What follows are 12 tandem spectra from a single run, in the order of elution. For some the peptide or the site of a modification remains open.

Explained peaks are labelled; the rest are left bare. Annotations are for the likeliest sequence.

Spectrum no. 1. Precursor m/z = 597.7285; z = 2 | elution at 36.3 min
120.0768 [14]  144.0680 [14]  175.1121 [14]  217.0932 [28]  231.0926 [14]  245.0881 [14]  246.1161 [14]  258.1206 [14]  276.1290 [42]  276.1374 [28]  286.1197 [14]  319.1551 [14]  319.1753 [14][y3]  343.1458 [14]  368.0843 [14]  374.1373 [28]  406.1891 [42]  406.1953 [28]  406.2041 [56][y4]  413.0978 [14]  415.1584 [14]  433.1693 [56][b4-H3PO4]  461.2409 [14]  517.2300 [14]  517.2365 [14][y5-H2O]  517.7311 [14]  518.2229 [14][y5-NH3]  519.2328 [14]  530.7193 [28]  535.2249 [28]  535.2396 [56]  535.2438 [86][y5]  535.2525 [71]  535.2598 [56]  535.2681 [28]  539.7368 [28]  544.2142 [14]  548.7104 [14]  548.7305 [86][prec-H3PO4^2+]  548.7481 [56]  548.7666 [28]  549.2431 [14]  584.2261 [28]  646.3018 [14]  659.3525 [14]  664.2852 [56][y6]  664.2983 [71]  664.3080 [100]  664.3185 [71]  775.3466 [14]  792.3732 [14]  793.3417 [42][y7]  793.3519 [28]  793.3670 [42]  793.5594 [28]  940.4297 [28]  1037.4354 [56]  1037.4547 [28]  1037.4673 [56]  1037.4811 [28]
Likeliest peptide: S(ph)SFEEESGSR
Estimated probability: 60%
Next best: SS(ph)FEEESGSR, 35%
The peaks do not settle the modification site.
Source protein: CBM20 domain-containing protein (CHLRE_17g719900v5, A0A2K3CQ83)

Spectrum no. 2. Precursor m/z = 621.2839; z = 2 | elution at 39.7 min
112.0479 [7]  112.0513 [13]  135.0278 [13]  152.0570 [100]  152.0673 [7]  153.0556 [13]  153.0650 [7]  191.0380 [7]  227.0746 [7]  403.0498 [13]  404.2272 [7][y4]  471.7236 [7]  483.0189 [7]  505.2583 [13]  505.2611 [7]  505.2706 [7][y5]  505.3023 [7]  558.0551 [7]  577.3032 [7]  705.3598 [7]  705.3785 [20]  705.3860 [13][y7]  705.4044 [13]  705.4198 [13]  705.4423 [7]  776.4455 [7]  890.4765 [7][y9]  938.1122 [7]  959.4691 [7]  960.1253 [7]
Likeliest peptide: S(ph)PSNASLTGATR
Estimated probability: 80%
Next best: SPS(ph)NASLTGATR, 10%
The peaks do not settle the modification site.
Source protein: Uncharacterized protein (CHLRE_02g097950v5, A0A2K3E243)

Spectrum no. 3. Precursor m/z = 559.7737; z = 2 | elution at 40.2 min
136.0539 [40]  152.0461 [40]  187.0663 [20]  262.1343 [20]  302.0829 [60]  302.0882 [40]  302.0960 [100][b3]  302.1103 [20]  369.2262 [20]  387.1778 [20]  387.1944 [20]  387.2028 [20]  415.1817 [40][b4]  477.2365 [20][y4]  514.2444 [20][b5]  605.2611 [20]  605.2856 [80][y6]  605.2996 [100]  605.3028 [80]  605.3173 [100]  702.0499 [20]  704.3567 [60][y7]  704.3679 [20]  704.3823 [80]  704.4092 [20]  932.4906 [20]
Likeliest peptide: ADDLVGASQDK
Estimated probability: 90%
Next best: n/a
Mass error: +6.9 ppm; Source protein: Thioredoxin H-type (TRXH, P80028); Order taken from the database: A1-D3, G6-A7, S8-K11

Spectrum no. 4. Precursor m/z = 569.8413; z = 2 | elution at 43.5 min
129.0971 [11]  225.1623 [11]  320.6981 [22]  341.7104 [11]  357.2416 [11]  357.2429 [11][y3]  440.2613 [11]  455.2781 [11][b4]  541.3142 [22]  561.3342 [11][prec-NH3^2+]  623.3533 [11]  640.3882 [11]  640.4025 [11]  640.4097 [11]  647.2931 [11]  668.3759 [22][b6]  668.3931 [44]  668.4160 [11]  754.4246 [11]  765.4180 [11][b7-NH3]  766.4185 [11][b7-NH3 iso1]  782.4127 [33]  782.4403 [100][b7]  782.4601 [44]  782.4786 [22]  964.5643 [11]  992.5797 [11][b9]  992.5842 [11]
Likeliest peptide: RIGQNVNPIK
Estimated probability: 90%
Next best: n/a
Mass error: +5.4 ppm; Source protein: Photosystem I reaction center subunit II, chloroplastic (psaD, Q39615); Order taken from the database: R1-Q4, N5-V6, P8-I9

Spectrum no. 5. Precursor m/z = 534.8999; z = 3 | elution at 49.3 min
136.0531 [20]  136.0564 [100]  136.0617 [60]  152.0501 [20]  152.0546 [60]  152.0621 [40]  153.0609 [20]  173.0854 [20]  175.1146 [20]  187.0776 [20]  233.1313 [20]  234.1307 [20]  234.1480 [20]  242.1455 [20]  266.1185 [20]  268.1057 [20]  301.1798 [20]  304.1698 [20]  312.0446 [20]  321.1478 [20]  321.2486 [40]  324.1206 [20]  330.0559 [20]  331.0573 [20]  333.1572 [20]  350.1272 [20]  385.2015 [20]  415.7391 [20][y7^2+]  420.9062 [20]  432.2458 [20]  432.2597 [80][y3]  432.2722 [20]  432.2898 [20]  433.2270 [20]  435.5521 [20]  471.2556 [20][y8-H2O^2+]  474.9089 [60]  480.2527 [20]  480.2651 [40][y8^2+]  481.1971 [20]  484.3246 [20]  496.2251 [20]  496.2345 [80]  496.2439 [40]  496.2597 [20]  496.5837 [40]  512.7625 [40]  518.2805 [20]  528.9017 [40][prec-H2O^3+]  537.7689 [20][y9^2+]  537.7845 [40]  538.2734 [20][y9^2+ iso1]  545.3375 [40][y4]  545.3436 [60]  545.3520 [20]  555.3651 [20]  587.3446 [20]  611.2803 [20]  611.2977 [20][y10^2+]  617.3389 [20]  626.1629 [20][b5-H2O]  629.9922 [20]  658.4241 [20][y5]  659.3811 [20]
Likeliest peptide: EAT(ph)M(ox)DEGDLIKER
Estimated probability: 99%
Next best: n/a
Mass error: +8.4 ppm; Source protein: NIF system FeS cluster assembly NifU C-terminal domain-containing protein (CHLRE_17g710800v5, A0A2K3CPL6); Order taken from the database: E1-T3, G7-D8, K11-R13

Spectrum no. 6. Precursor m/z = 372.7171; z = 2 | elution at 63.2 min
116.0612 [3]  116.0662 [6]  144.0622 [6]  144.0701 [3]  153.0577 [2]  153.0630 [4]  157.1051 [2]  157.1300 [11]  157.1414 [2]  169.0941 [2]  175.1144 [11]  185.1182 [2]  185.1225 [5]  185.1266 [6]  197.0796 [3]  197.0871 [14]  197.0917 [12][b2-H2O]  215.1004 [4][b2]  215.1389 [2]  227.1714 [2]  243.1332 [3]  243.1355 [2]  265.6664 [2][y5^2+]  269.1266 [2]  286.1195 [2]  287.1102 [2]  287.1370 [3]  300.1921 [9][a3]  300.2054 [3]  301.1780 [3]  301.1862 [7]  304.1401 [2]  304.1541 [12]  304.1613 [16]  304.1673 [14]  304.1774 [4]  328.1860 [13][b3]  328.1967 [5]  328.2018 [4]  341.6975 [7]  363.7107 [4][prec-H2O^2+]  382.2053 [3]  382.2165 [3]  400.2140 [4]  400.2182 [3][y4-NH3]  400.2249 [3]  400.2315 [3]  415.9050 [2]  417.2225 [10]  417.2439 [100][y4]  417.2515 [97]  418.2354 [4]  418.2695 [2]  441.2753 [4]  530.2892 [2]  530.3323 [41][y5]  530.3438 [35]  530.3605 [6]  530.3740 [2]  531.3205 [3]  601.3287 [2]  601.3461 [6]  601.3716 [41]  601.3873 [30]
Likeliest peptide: DVLVGNK
Estimated probability: 35%
Next best: anything else, 65%

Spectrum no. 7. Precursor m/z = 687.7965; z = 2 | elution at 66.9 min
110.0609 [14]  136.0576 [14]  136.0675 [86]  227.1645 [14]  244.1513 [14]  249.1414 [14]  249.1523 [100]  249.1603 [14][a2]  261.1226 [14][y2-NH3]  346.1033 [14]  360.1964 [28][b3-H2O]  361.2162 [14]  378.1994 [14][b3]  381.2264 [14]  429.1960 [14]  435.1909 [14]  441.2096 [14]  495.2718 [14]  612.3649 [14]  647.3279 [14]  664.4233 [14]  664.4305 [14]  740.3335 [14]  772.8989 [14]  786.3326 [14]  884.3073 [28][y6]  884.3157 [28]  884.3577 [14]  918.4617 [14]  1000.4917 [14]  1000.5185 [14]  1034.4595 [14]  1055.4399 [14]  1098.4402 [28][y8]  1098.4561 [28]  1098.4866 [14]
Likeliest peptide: LYTLM(ox)DTY(ph)MK
Estimated probability: 75%
Next best: LYTLM(ox)DT(ph)YMK, 5%; LYTLMDT(ph)YM(ox)K, 5%; anything else, 15%
The peaks do not settle the modification site.

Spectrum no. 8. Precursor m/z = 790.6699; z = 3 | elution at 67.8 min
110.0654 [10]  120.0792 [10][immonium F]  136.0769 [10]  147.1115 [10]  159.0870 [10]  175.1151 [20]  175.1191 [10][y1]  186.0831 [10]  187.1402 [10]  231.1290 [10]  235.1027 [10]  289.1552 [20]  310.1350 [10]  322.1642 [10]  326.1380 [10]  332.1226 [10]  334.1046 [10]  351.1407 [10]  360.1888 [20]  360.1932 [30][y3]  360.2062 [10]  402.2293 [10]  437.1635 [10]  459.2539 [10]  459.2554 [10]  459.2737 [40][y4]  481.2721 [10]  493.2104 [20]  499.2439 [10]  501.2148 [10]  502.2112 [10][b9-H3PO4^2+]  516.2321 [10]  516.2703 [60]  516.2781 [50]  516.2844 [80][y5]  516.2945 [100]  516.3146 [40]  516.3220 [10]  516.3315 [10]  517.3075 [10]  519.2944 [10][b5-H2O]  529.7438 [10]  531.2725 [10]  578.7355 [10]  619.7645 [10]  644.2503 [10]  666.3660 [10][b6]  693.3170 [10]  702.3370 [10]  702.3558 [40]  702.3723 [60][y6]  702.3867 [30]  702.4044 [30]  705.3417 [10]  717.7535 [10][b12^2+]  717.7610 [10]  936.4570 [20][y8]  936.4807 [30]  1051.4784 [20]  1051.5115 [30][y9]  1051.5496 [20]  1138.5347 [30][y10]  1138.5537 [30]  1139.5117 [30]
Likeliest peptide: LTGKHETS(ph)S(ph)MSDFSWGVANR
Estimated probability: 25%
Next best: LTGKHET(ph)SS(ph)MSDFSWGVANR, 25%; LTGKHET(ph)S(ph)SMSDFSWGVANR, 20%; LT(ph)GKHETSS(ph)MSDFSWGVANR, 10%; anything else, 20%
The peaks do not settle the modification site.

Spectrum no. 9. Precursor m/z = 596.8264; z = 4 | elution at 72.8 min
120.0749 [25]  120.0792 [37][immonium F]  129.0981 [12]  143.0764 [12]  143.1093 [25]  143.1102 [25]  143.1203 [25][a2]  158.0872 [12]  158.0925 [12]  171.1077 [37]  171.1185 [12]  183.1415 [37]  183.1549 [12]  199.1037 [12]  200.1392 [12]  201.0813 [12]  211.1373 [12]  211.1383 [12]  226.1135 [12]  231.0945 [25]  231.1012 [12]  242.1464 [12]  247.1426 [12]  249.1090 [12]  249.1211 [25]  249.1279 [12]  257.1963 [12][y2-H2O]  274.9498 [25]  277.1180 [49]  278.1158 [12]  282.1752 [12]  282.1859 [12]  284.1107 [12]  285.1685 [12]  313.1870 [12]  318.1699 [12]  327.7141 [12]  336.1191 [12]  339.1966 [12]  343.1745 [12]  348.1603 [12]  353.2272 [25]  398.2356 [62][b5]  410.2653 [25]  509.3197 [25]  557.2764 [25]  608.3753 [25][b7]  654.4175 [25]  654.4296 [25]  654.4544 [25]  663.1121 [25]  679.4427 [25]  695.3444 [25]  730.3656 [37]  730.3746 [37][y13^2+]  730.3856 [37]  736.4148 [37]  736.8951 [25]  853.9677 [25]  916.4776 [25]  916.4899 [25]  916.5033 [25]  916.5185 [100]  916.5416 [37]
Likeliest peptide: AVVGAPIAFVAENANEVEEAKKK
Estimated probability: 60%
Next best: anything else, 40%

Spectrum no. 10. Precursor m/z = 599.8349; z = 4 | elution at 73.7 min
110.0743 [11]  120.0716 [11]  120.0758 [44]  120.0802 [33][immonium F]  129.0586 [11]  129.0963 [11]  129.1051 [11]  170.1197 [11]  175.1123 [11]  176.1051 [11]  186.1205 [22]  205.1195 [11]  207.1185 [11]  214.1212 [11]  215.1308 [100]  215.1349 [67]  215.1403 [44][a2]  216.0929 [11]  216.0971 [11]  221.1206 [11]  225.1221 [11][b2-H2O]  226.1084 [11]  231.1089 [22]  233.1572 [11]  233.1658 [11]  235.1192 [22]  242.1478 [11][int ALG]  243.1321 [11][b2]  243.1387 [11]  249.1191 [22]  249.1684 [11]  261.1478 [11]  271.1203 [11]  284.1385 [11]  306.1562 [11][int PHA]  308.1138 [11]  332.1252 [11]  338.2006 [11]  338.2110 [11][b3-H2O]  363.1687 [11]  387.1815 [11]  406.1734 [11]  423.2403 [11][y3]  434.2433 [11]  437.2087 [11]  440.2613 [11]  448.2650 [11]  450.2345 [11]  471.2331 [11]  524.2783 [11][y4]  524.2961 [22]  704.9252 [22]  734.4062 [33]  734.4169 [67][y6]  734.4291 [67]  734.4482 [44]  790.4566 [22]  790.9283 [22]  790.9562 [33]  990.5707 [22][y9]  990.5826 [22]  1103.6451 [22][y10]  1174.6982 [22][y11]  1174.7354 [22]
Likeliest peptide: EIIFTNVGNPHALGAKPLTFTR
Estimated probability: 90%
Next best: n/a
Mass error: +3.9 ppm; Order taken from the database: E1-I2, I3-H11, G14-K16, P17-L18, F20-R22

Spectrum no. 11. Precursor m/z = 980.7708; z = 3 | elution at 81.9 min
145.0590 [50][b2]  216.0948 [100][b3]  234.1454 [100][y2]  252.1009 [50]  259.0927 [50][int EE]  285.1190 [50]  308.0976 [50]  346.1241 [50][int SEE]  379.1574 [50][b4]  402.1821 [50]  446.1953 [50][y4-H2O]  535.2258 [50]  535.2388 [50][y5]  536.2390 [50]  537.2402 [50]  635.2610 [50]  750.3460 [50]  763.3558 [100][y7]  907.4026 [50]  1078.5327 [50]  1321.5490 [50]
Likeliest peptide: SGAYWSWSSTTGSFDNQVSEEVADDSK
Estimated probability: 60%
Next best: anything else, 40%

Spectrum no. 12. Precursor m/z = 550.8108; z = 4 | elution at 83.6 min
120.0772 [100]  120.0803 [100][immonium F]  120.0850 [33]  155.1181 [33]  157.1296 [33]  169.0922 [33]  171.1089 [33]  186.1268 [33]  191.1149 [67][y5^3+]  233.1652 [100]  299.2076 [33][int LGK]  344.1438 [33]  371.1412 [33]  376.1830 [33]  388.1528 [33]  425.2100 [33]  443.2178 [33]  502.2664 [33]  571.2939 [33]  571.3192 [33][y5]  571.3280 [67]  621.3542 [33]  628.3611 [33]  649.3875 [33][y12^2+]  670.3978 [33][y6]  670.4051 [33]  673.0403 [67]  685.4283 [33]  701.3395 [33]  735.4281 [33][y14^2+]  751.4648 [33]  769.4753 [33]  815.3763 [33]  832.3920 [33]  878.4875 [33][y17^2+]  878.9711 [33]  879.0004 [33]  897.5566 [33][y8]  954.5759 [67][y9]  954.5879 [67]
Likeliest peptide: IAFLDGNTAVMLGKVVSVTHK
Estimated probability: 90%
Next best: n/a
Mass error: +2.5 ppm; Order taken from the database: I1-L4, D5-N7, T8-A9, V10-L12, K14-V15, S17-K21

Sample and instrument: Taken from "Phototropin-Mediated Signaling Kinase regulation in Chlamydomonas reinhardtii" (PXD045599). Origin (species): Chlamydomonas reinhardtii. Enzyme used for proteolysis: trypsin. Note that the instrument was TripleTOF 5600.